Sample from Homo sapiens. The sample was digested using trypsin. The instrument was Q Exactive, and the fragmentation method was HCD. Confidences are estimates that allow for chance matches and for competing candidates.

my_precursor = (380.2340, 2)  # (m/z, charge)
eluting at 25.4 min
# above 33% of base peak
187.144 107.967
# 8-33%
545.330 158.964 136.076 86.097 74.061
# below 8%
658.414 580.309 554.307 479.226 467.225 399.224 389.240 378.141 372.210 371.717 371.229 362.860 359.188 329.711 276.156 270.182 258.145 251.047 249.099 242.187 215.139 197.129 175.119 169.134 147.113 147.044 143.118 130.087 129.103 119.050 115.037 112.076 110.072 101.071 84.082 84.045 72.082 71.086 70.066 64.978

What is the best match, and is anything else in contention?
TLGVLEK
Conf.: confident, 99%

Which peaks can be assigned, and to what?
147.113 y1, 276.156 y2, 389.240 y3, 545.330 y5, 658.414 y6, 329.711 y6++, 215.139 b2, 371.229 b4, 129.103 y1-H2O, 130.087 y1-NH3, 258.145 y2-H2O, 372.210 y3-NH3, 197.129 b2-H2O, 74.061 a1, 187.144 a2, 270.182 int LGV, 399.224 int GVLE, 72.082 Imm-V, 84.045 Imm-E-H2O, 84.082 Imm-K-NH3, 86.097 Imm-L/I

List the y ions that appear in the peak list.
y1, y2, y3, y5 and y6.

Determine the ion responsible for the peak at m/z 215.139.
The peak at m/z 215.139 is the ion b2, which here means the first 2 residues (TL), charge 1+.